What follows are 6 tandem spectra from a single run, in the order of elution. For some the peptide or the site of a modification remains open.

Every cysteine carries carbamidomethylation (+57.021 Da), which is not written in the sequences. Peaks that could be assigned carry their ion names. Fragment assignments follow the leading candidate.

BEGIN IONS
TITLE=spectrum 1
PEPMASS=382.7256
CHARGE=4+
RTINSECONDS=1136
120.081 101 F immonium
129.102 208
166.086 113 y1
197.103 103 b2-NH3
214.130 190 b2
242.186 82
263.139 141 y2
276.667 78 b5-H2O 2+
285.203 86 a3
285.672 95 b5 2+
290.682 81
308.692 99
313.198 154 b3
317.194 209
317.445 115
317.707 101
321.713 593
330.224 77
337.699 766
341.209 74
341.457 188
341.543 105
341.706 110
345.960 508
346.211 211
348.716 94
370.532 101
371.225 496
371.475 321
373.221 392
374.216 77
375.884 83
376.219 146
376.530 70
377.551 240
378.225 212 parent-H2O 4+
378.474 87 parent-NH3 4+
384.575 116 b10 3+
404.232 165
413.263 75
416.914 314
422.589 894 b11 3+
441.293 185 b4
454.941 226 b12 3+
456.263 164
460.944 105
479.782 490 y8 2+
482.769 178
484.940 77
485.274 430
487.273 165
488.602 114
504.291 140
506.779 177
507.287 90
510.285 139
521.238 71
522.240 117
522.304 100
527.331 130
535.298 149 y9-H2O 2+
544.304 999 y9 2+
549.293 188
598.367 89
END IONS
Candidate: GRVKEARVVRNPF - fairly confident

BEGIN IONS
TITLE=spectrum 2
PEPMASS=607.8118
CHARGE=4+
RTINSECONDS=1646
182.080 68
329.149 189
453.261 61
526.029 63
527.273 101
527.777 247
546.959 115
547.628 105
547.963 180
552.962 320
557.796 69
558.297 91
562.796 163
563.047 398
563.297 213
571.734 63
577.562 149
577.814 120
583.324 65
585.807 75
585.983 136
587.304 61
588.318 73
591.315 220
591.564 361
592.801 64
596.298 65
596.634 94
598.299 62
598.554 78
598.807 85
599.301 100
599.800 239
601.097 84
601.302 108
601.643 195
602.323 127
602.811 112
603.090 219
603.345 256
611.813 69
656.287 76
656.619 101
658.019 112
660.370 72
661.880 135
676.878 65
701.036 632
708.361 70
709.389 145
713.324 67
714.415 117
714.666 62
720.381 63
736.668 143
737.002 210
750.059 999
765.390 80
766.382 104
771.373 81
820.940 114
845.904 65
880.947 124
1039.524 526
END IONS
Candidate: unidentified

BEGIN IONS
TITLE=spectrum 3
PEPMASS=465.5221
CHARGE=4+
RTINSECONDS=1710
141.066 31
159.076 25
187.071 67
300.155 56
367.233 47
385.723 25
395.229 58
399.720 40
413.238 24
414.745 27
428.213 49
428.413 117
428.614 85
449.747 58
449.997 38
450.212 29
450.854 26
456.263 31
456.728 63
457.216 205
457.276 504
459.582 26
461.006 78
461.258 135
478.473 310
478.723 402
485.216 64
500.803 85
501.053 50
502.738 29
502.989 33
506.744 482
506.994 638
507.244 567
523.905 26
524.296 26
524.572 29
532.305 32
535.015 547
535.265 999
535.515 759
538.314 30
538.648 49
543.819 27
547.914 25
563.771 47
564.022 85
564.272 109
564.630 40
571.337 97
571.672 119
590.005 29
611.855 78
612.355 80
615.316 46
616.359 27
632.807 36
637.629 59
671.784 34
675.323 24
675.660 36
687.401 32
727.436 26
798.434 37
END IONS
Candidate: none found

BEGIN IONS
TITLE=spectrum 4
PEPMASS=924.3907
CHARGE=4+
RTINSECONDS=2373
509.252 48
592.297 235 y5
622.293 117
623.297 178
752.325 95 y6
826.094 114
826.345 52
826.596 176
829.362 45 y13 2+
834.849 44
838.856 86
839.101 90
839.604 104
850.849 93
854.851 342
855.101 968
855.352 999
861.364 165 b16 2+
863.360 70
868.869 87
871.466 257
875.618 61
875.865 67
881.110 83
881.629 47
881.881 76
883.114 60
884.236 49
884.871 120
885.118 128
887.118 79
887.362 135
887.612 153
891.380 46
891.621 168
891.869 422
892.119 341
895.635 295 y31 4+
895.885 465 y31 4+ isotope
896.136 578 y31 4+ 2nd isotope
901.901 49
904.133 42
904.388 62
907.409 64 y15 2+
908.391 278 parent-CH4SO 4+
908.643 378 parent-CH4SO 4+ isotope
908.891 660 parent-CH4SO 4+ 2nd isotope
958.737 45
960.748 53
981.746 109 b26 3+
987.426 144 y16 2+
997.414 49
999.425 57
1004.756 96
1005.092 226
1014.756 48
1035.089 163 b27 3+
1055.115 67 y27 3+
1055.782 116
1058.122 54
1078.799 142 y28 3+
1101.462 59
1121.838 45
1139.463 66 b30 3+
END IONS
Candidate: DGCKASQM(ox)ASAPRTEDCVGCKRCETACPTDFL - fairly confident

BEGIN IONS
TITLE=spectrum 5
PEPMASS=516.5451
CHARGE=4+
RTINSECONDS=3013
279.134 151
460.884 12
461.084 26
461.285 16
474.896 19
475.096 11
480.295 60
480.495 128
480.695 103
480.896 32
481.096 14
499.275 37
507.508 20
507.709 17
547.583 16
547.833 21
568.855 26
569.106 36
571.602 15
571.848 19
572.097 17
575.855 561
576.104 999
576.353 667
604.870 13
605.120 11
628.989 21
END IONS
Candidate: no reliable match

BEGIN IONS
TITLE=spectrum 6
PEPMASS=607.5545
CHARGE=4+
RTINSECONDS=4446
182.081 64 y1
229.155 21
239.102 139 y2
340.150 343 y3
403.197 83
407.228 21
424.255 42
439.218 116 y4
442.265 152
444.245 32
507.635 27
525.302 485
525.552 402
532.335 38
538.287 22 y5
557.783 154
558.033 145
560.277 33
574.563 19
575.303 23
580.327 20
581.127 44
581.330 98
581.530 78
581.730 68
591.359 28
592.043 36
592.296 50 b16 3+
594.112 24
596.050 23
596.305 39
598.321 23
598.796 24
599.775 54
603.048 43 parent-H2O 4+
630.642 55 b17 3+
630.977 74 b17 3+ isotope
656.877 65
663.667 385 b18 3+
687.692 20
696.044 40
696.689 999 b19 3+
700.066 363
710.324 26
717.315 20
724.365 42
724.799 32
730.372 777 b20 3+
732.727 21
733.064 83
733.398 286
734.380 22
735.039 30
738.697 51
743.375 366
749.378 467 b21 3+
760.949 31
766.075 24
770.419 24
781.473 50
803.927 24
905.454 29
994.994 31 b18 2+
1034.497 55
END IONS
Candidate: RELKDMFAEVGGVDRADVVTGY - fairly confident

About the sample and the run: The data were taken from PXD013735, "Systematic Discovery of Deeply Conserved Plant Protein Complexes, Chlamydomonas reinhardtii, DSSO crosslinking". Sample source (organism): Chlamydomonas reinhardtii. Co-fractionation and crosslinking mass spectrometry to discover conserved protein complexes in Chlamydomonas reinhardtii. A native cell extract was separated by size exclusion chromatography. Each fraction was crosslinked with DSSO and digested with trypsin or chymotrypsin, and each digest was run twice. Sample conditions: run type: fraction series; strain: UTEX 90; material: whole-cell native extract; treatment: DSSO crosslinking (0.5 mM, 1 hour); extract: size exclusion chromatography fraction of native extract; fraction: SEC fraction 6. The digesting enzyme was chymotrypsin. The instrument was Orbitrap Fusion Lumos, and the fragmentation method was CID.